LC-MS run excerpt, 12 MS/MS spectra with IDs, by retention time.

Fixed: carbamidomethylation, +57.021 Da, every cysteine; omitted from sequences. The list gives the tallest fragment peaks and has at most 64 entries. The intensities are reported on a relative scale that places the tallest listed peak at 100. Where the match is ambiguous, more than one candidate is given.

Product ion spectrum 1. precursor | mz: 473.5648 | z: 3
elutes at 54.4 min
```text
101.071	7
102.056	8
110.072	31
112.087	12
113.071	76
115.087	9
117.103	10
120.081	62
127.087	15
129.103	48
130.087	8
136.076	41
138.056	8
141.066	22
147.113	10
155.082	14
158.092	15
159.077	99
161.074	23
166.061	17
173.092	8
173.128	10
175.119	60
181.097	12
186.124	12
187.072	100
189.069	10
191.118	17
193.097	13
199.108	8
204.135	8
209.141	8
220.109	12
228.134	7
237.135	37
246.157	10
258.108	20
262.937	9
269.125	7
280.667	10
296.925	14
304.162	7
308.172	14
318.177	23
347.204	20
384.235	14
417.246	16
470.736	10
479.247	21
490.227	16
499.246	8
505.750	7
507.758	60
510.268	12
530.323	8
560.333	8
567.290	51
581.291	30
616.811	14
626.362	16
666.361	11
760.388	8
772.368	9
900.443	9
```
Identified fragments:
* 175.119 = y1
* 280.667 = y4++
* 479.247 = y8++
* 507.758 = y9++
* 581.291 = y10++
* 616.811 = y11++
* 187.072 = b2
* 258.108 = b3
* 158.092 = y1-NH3
* 772.368 = y6-NH3
* 470.736 = y8-NH3++
* 499.246 = y9-NH3++
* 159.077 = a2
* 101.071 = imm(Q)
* 112.087 = imm(R-NH3)
* 120.081 = imm(F)
Best candidate: DAAFGPANDQTRR [99%]
Mods: none
Molecular formula: C58H91N21O21
Precursor error: +1.9 ppm
Bonds covered: 6 of 12
Order not shown by the fragments: D1-A2, P6-D9, Q10-R12
Probable co-eluting peptide: VHASSGTTGKPTVVGYTAR (4+, m/z 473.00): b2 237.135, y2 246.157, b3 308.172, y3 347.204, y4 510.268, y5 567.290, y6 666.361

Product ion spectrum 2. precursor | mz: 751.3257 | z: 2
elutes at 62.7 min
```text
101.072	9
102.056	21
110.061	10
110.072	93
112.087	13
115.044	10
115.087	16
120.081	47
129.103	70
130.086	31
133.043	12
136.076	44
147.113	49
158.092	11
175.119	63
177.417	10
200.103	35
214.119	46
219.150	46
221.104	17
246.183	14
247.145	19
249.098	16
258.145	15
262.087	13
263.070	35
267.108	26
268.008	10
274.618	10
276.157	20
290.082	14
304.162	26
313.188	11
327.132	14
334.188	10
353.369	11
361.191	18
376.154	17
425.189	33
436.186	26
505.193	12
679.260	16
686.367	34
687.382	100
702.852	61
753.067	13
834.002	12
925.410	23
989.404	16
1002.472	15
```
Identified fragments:
* 147.113 = y1
* 276.157 = y2
* 436.186 = y3
* 989.404 = y8
* 247.145 = b2
* 129.103 = y1-H2O
* 130.086 = y1-NH3
* 258.145 = y2-H2O
* 925.410 = y8-CH4SO
* 1002.472 = b9-CH4SO
* 219.150 = a2
* 102.056 = imm(E)
* 110.072 = imm(H)
* 120.081 = imm(F)
* 133.043 = imm(C(cam))
* 136.076 = imm(Y)
Best candidate: VFEHGM(ox)SYVCEK [90%]
Mods: oxidation on M6
Molecular formula: C65H96N16O21S2
Precursor error: -0.6 ppm
Bonds covered: 5 of 11
Order not shown by the fragments: V1-F2, E3-H4, G5-V9

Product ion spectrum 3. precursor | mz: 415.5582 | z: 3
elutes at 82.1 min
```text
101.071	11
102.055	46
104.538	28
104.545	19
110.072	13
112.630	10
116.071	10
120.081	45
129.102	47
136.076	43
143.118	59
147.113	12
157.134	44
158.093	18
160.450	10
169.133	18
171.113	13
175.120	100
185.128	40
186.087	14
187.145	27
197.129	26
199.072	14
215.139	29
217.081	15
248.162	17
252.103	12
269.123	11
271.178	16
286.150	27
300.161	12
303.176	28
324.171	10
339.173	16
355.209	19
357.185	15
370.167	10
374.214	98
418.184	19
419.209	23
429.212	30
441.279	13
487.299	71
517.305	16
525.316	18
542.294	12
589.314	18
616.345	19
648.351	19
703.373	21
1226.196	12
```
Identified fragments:
* 175.120 = y1
* 303.176 = y2
* 374.214 = y3
* 487.299 = y4
* 616.345 = y5
* 703.373 = y6
* 429.212 = b5
* 542.294 = b6
* 158.093 = y1-NH3
* 286.150 = y2-NH3
* 357.185 = y3-NH3
* 300.161 = y5-NH3++
* 186.087 = internal GGA
* 101.071 = imm(Q)
* 102.055 = imm(E)
Best candidate: DKGGALSELAQR [98%]
Mods: none
Molecular formula: C51H89N17O19
Precursor error: +0.6 ppm
Bonds covered: 7 of 11
Order not shown by the fragments: D1-A5

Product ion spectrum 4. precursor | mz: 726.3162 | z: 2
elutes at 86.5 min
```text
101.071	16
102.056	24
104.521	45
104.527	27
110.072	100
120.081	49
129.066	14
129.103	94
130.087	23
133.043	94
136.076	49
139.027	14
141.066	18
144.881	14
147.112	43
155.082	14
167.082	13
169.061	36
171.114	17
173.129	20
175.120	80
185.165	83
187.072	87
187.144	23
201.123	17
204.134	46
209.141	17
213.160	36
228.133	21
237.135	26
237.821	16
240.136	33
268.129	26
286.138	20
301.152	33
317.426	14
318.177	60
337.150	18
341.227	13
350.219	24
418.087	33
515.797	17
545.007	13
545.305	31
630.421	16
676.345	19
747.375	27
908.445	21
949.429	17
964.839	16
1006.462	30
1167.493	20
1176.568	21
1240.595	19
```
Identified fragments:
* 147.112 = y1
* 204.134 = y2
* 318.177 = y3
* 545.305 = y5
* 676.345 = y6
* 747.375 = y7
* 949.429 = y9
* 1006.462 = y10
* 187.072 = b2
* 286.138 = b3
* 129.103 = y1-H2O
* 130.087 = y1-NH3
* 301.152 = y3-NH3
* 169.061 = b2-H2O
* 268.129 = b3-H2O
* 102.056 = a1
* 133.043 = imm(C(cam))
Best candidate: EGVCGSDAMNINGK [99%]
Mods: only the fixed ones
Molecular formula: C56H94N18O23S2
Precursor error: -0.1 ppm
Bonds covered: 10 of 13
Order not shown by the fragments: E1-G2, S6-D7, N10-I11

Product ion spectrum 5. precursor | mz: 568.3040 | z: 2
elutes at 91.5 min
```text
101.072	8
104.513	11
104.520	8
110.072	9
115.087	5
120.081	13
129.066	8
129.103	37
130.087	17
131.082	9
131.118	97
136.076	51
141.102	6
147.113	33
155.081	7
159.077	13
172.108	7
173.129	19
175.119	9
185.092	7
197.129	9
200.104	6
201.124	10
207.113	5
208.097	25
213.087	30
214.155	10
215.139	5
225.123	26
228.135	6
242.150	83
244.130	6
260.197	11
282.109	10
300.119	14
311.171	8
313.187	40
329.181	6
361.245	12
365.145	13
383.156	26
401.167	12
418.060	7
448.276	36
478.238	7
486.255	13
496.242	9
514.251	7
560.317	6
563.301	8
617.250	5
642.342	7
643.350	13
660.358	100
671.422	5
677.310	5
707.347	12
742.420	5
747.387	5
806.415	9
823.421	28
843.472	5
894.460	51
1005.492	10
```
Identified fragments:
* 147.113 = y1
* 260.197 = y2
* 361.245 = y3
* 448.276 = y4
* 563.301 = y5
* 660.358 = y6
* 823.421 = y7
* 894.460 = y8
* 242.150 = b2
* 313.187 = b3
* 129.103 = y1-H2O
* 130.087 = y1-NH3
* 642.342 = y6-H2O
* 1005.492 = y9-NH3
* 225.123 = b2-NH3
* 214.155 = a2
* 172.108 = internal QA-CO
* 185.092 = internal PD-CO
* 197.129 = internal TL-H2O
* 200.104 = internal QA
* 213.087 = internal PD
* 215.139 = internal TL
* 282.109 = internal PDS-H2O
* 300.119 = internal PDS
* 401.167 = internal PDST
* 514.251 = internal PDSTL
* 101.072 = imm(Q)
* 136.076 = imm(Y)
Best candidate: LQAYPDSTLK [99%]
Mods: none
Molecular formula: C51H82N12O17
Precursor error: +1.2 ppm
Bonds covered: 8 of 9
Order not shown by the fragments: L1-Q2

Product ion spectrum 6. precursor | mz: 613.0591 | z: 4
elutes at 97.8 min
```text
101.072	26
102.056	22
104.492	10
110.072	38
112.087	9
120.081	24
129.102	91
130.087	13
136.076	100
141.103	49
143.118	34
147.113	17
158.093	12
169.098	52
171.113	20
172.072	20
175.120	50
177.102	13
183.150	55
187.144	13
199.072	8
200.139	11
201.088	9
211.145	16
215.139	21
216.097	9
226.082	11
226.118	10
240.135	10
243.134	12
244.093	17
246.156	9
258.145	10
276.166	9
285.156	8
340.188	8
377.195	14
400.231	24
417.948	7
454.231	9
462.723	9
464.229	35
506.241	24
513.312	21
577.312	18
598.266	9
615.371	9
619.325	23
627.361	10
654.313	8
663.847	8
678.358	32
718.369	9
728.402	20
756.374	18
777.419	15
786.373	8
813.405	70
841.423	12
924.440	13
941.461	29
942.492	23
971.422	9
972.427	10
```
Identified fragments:
* 175.120 = y1
* 246.156 = y2
* 464.229 = y4
* 577.312 = y5
* 678.358 = y6
* 841.423 = y7
* 663.847 = y11++
* 169.098 = b2
* 654.313 = b6
* 158.093 = y1-NH3
* 400.231 = y4-CH4SO
* 513.312 = y5-CH4SO
* 141.103 = a2
* 285.156 = internal NGL
* 340.188 = internal PIE
* 454.231 = internal PIEN
* 102.056 = imm(E)
* 112.087 = imm(R-NH3)
* 136.076 = imm(Y)
Best candidate: APIENEANNGLKNDKYTLAM(ox)AR [90%]
Mods: oxidation on M20
Molecular formula: C103H169N31O36S
Precursor error: +0.2 ppm
Bonds covered: 9 of 21
Order not shown by the fragments: A1-P2, I3-E6, A7-L11, K12-K15, A19-M20

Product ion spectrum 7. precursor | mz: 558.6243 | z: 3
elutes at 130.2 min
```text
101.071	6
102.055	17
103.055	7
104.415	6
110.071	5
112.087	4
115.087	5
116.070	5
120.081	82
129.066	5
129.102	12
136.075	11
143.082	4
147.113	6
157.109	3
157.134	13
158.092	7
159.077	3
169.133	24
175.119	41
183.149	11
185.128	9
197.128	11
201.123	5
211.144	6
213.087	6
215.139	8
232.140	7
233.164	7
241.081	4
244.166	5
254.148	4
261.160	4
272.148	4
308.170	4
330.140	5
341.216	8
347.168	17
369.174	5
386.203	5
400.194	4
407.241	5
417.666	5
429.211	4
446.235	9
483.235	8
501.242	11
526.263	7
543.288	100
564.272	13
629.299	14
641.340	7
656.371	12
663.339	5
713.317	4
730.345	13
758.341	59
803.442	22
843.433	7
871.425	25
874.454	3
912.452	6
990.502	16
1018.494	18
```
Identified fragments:
* 175.119 = y1
* 347.168 = y3
* 446.235 = y4
* 543.288 = y5
* 272.148 = y5++
* 656.371 = y6
* 803.442 = y7
* 400.194 = b3
* 501.242 = b4
* 629.299 = b5
* 758.341 = b6
* 871.425 = b7
* 1018.494 = b8
* 157.109 = y1-H2O
* 158.092 = y1-NH3
* 330.140 = y3-NH3
* 429.211 = y4-NH3
* 526.263 = y5-NH3
* 483.235 = b4-H2O
* 730.345 = a6
* 843.433 = a7
* 990.502 = a8
* 169.133 = internal PV-CO
* 183.149 = internal IP-CO
* 197.128 = internal PV
* 211.144 = internal IP
* 233.164 = internal IF-CO
* 254.148 = internal PVG
* 261.160 = internal IF
* 369.174 = internal PVGD
* 101.071 = imm(Q)
* 102.055 = imm(E)
* 112.087 = imm(R-NH3)
* 120.081 = imm(F)
Best candidate: RNETQEIFIPVGDR [99%]
Mods: none
Molecular formula: C72H116N22O24
Precursor error: -1.3 ppm
Bonds covered: 10 of 13
Order not shown by the fragments: R1-E3, G12-D13
Probable co-eluting peptide: GHLVAYVGDVVGTGSSR (3+, m/z 558.62): b3 308.170, b4 407.241, y6 564.272, b6 641.340, y7 663.339, b9 912.452

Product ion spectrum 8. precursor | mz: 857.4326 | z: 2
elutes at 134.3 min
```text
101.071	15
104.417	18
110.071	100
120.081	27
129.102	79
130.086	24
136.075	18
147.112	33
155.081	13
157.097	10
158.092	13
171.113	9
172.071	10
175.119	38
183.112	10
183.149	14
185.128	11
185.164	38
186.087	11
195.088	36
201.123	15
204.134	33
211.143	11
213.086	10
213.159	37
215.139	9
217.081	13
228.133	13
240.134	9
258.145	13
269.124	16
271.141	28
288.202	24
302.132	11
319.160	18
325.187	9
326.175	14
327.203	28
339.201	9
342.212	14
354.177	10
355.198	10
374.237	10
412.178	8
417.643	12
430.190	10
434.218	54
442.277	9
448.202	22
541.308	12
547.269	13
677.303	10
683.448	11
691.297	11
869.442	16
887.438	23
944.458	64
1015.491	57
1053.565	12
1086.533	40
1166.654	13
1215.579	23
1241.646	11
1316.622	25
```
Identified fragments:
* 175.119 = y1
* 434.218 = y4
* 677.303 = y6
* 887.438 = y8
* 944.458 = y9
* 1015.491 = y10
* 1086.533 = y11
* 1215.579 = y12
* 1316.622 = y13
* 213.159 = b2
* 327.203 = b3
* 158.092 = y1-NH3
* 869.442 = y8-H2O
* 185.164 = a2
* 302.132 = internal ATE
* 339.201 = internal PIQ
* 101.071 = imm(Q)
Best candidate: VLNATEAAGPIQDGMAR [99%]
Mods: none
Molecular formula: C71H120N22O25S
Precursor error: -0.5 ppm
Bonds covered: 11 of 16
Order not shown by the fragments: V1-L2, P10-I11, Q12-D13, G14-A16

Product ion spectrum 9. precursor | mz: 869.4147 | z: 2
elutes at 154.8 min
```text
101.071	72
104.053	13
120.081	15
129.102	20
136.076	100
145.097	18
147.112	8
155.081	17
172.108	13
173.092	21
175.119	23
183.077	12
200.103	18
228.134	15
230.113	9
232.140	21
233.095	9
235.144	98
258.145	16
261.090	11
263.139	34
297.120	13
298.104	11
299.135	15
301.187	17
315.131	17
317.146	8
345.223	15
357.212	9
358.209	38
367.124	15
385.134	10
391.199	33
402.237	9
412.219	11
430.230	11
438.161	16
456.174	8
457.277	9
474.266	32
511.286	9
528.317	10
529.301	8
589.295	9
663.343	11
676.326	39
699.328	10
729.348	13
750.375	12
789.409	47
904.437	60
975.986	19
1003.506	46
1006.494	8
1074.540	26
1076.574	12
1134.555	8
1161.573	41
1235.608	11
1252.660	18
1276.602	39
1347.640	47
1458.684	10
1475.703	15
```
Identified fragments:
* 175.119 = y1
* 232.140 = y2
* 345.223 = y3
* 474.266 = y4
* 589.295 = y5
* 676.326 = y6
* 789.409 = y7
* 904.437 = y8
* 1003.506 = y9
* 1074.540 = y10
* 1161.573 = y11
* 1276.602 = y12
* 1347.640 = y13
* 1475.703 = y14
* 263.139 = b2
* 391.199 = b3
* 729.348 = y14-H2O++
* 235.144 = a2
* 172.108 = internal QA-CO
* 200.103 = internal QA
* 228.134 = internal VQ
* 258.145 = internal SAV
* 315.131 = internal QAD
* 101.071 = imm(Q)
* 136.076 = imm(Y)
Best candidate: YVQADSAVDISDEIGR [99%]
Mods: none
Molecular formula: C73H116N20O29
Precursor error: -3.9 ppm
Bonds covered: 14 of 15
Order not shown by the fragments: Y1-V2

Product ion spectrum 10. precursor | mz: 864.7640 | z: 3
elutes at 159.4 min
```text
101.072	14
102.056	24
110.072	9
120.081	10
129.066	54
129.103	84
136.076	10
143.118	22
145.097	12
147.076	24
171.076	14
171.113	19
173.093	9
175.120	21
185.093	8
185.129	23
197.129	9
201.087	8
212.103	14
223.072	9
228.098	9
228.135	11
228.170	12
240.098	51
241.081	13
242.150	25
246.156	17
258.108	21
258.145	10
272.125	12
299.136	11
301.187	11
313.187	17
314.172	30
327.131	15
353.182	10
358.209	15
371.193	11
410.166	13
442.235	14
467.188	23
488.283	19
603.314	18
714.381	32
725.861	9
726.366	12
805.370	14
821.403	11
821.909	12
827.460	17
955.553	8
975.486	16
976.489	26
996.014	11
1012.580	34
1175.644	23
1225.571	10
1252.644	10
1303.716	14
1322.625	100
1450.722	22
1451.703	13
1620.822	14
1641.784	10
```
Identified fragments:
* 175.120 = y1
* 246.156 = y2
* 488.283 = y4
* 603.314 = y5
* 805.370 = y7
* 975.486 = y9
* 1225.571 = y11
* 1322.625 = y12
* 1450.722 = y13
* 725.861 = y13++
* 1620.822 = y15
* 996.014 = y19++
* 258.108 = b2
* 240.098 = b2-H2O
* 241.081 = b2-NH3
* 327.131 = b3-H2O
* 1252.644 = b13-H2O
* 102.056 = a1
* 242.150 = internal AAV
* 258.145 = internal TGV
* 272.125 = internal EAA
* 313.187 = internal KPS
* 314.172 = internal EIA
* 371.193 = internal VEAA
* 101.072 = imm(Q)
* 136.076 = imm(Y)
* 726.366 = y13++ iso1
Best candidate: EQSTGVEAAVAVKPSYGLSDDEIAR [99%]
Mods: none
Molecular formula: C110H178N30O42
Precursor error: -0.5 ppm
Bonds covered: 12 of 24
Order not shown by the fragments: E1-Q2, S3-V6, E7-V10, A11-V12, S15-Y16, G17-L18, S19-D20, E22-I23

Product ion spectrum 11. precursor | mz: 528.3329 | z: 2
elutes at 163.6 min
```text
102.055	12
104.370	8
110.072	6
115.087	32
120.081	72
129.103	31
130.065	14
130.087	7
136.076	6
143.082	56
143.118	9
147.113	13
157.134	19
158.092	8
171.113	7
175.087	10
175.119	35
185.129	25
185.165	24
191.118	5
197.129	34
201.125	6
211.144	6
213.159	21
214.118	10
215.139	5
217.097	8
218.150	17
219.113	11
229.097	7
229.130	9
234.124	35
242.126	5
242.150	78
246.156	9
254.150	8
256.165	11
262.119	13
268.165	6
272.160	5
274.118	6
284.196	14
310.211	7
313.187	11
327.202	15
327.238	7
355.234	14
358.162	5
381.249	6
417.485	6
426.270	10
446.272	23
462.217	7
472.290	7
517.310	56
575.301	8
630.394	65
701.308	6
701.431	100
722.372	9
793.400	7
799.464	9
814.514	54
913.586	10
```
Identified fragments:
* 175.119 = y1
* 246.156 = y2
* 446.272 = y4
* 517.310 = y5
* 630.394 = y6
* 701.431 = y7
* 814.514 = y8
* 913.586 = y9
* 143.082 = b2
* 242.150 = b3
* 355.234 = b4
* 426.270 = b5
* 158.092 = y1-NH3
* 229.130 = y2-NH3
* 115.087 = a2
* 327.238 = a4
* 143.118 = internal AV-CO
* 157.134 = internal LA-CO
* 171.113 = internal AV
* 185.129 = internal LA
* 185.165 = internal VL-CO
* 201.125 = internal SL
* 213.159 = internal VL
* 254.150 = internal IAS-H2O
* 256.165 = internal AIA
* 272.160 = internal IAS
* 284.196 = internal AVL
Best candidate: AAVLAIASLAR [99%]
Mods: none
Molecular formula: C47H86N14O13
Precursor error: +1.3 ppm
Bonds covered: 8 of 10
Order not shown by the fragments: S8-L9

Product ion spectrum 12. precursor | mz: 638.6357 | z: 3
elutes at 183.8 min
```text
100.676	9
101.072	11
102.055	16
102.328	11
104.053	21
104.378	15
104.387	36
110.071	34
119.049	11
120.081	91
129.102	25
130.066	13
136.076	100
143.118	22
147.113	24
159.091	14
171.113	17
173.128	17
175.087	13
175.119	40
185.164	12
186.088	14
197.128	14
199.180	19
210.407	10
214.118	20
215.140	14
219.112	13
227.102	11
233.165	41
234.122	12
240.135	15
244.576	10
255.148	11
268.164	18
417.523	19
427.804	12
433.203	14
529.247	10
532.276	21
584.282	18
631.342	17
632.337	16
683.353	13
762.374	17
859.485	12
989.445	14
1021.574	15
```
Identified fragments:
* 147.113 = y1
* 433.203 = y4
* 532.276 = y5
* 631.342 = y6
* 762.374 = y7
* 989.445 = b10
* 129.102 = y1-H2O
* 104.053 = imm(M)
* 120.081 = imm(F)
* 136.076 = imm(Y)
Best candidate: FPGTVTVDGDYMVVNGDK [90%]
Mods: none
Molecular formula: C84H128N20O29S
Precursor error: -1.3 ppm
Bonds covered: 6 of 17
Order not shown by the fragments: F1-D10, N15-D17

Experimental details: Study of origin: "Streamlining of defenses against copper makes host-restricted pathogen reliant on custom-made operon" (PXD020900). The sample originates from Bordetella bronchiseptica. Sample conditions: material: cells; medium: Stainer-Scholte medium. Digestion of the proteins employed trypsin. Data acquired on Q Exactive.